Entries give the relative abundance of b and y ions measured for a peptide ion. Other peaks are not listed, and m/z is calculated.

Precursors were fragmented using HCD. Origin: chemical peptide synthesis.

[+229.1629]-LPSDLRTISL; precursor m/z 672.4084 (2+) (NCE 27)
219.134:3(y2) 343.254:67(b1) 456.279:6(b6^2) 501.285:2(y9^2) 506.803:3(b7^2) 563.345:7(b8^2) 589.367:3(y5) 606.861:6(b9^2)
642.366:100(b4) 702.451:96(y6) 755.450:1(b5) 1001.563:27(y9)

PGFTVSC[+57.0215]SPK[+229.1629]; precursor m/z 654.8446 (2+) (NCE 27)
155.081:15(b2) 302.150:26(b3) 376.276:8(y1) 403.198:26(b4) 453.749:2(y6^2) 473.328:58(y2) 502.266:21(b5) 504.273:2(y7^2)
560.361:38(y3) 577.807:5(y8^2) 589.298:10(b6) 606.318:4(y9^2) 720.391:37(y4) 749.329:4(b7) 807.423:100(y5) 836.361:7(b8)
906.492:25(y6) 1007.539:16(y7) 1154.608:2(y8) 1211.629:2(y9)

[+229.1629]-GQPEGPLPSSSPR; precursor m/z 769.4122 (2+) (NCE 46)
175.119:27(y1) 272.172:35(y2) 287.192:97(b1) 359.204:9(y3) 415.250:100(b2) 446.236:9(y4) 512.303:5(b3) 533.268:5(y5)
626.320:1(y12^2) 630.321:24(y6) 641.346:26(b4) 698.367:51(b5) 743.405:2(y7) 795.420:7(b6) 840.457:6(y8) 897.479:26(y9)
908.504:8(b7) 1026.521:3(y10) 1123.574:11(y11)

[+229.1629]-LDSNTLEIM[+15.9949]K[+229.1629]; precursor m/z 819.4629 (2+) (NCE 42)
343.254:42(b1) 376.276:54(y1) 458.281:100(b2) 523.311:4(y2) 545.313:18(b3) 636.395:2(y3) 659.356:34(b4) 760.404:39(b5)
765.438:1(y4) 873.488:26(b6) 1002.531:49(b7) 1115.615:9(b8)

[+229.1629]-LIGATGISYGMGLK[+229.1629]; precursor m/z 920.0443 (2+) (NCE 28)
343.254:100(b1) 376.276:74(y1) 456.338:94(b2) 489.360:13(y2) 513.360:28(b3) 546.381:35(y3) 584.397:48(b4) 677.422:12(y4)
685.445:38(b5) 734.443:41(y5) 742.466:22(b6) 748.921:13(y13^2) 855.550:53(b7) 897.507:33(y6) 942.582:20(b8) 984.539:63(y7)
1097.623:8(y8) 1105.646:11(b9) 1154.644:23(y9) 1162.667:9(b10) 1255.692:19(y10) 1293.707:8(b11) 1326.729:6(y11) 1350.729:4(b12)
1383.750:36(y12) 1463.813:10(b13) 1496.834:21(y13)

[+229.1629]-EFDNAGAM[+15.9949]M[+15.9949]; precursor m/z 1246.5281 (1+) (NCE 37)
166.053:2(y1) 313.089:3(y2) 359.213:44(b1) 506.281:18(b2) 621.308:100(b3) 735.351:59(b4) 806.388:32(b5) 863.410:52(b6)
934.447:34(b7)

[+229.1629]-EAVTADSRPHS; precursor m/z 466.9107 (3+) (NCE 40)
106.050:3(y1) 243.109:4(y2) 248.635:3(y4^2) 292.151:7(y5^2) 340.162:12(y3) 359.213:41(b1) 385.183:1(y7^2) 430.250:100(b2)
496.263:4(y4) 529.318:45(b3) 578.812:2(b9^2) 583.295:30(y5) 630.366:10(b4) 698.322:15(y6) 701.403:2(b5) 769.359:9(y7)
816.430:7(b6) 870.406:6(y8)

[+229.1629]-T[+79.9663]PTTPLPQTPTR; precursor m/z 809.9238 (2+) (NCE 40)
175.119:23(y1) 373.219:19(y3) 411.184:61(b1) 474.267:6(y4) 602.326:3(y5) 699.378:39(y6) 812.462:7(y7) 909.515:76(y8)
920.469:3(b6) 1010.563:15(y9) 1111.611:21(y10) 1208.663:100(y11)

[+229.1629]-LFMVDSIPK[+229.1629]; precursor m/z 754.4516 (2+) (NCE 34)
343.254:33(b1) 376.276:5(y1) 473.328:100(y2) 490.323:19(b2) 586.413:4(y3) 621.363:15(b3) 673.445:20(y4) 720.432:9(b4)
788.472:9(y5) 835.459:18(b5) 887.540:5(y6) 922.491:11(b6) 1018.580:6(y7) 1035.575:10(b7) 1165.649:5(y8)

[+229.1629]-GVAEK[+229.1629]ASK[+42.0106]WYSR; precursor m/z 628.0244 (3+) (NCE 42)
175.119:100(y1) 262.151:20(y2) 287.192:49(b1) 386.260:51(b2) 425.214:18(y3) 457.297:31(b3) 472.302:24(b5^2) 507.821:24(b6^2)
551.337:53(b7^2) 586.340:33(b4) 611.294:17(y4) 636.390:67(b8^2) 648.867:12(y8^2) 713.388:5(y9^2) 729.429:11(b9^2) 748.907:16(y10^2)
781.399:10(y5) 854.477:17(b11^2) 868.431:18(y6) 939.468:18(y7) 1101.667:4(b7)

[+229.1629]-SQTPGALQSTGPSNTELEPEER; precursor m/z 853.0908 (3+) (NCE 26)
175.119:4(y1) 304.162:9(y2) 433.204:2(y3) 445.261:4(b2) 530.257:100(y4) 546.308:42(b3) 650.804:32(y11^2) 659.299:27(y5)
679.315:18(y12^2) 700.383:10(b5) 729.839:6(y13^2) 771.420:55(b6) 772.384:25(y6) 773.355:8(y14^2) 837.384:4(y15^2) 884.504:44(b7)
901.426:12(y7) 1002.474:13(y8) 1006.482:4(y19^2) 1012.562:33(b8) 1099.594:10(b9) 1116.517:5(y9) 1200.642:18(b10) 1203.549:3(y10)
1257.664:17(b11) 1300.602:27(y11) 1357.623:20(y12) 1458.671:6(y13) 1545.703:5(y14)